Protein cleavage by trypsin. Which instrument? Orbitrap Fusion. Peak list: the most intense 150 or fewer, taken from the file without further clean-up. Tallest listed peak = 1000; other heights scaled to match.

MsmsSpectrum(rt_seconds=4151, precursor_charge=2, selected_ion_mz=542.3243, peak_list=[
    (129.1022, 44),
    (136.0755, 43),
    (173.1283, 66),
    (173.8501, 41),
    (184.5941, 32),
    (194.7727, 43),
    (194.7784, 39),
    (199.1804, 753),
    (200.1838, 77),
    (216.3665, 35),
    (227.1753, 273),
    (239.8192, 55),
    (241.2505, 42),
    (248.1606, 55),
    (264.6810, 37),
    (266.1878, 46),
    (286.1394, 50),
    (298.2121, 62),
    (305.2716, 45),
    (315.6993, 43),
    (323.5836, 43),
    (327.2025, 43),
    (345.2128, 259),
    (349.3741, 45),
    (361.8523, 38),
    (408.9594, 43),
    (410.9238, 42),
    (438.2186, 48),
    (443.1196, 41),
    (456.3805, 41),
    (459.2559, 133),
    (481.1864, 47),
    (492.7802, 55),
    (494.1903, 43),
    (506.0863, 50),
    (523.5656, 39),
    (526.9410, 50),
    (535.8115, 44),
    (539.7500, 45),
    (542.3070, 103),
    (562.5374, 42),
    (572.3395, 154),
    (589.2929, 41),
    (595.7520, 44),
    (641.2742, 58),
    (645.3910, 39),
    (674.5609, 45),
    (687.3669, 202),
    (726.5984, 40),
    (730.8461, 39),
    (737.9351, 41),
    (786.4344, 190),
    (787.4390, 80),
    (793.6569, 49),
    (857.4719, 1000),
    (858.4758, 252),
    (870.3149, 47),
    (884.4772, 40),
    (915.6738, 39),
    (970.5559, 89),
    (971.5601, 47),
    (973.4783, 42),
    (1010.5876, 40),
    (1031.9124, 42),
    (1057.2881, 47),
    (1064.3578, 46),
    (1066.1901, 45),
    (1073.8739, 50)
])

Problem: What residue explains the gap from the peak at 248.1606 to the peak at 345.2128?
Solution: The spacing of 97.0522 matches proline (P), whose residue mass is 97.0528.

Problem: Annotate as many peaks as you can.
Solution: y2 (248.16); y3 (345.21); y4 (459.26); y5 (572.34); y6 (687.37); y7 (786.43); y8 (857.47); y9 (970.56); b2 (227.18); b3 (298.21); y1-H2O (129.10); y3-H2O (327.20); a2 (199.18); AVD internal (286.14); a2 iso1 (200.18); y7 iso1 (787.44); y8 iso1 (858.48); y9 iso1 (971.56)

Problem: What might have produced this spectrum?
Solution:
1) IIAVDINPTK (prob. 99%)

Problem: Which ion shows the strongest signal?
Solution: m/z 857.4719 is identified as y8, representing the last 8 residues (AVDINPTK), charge 1+.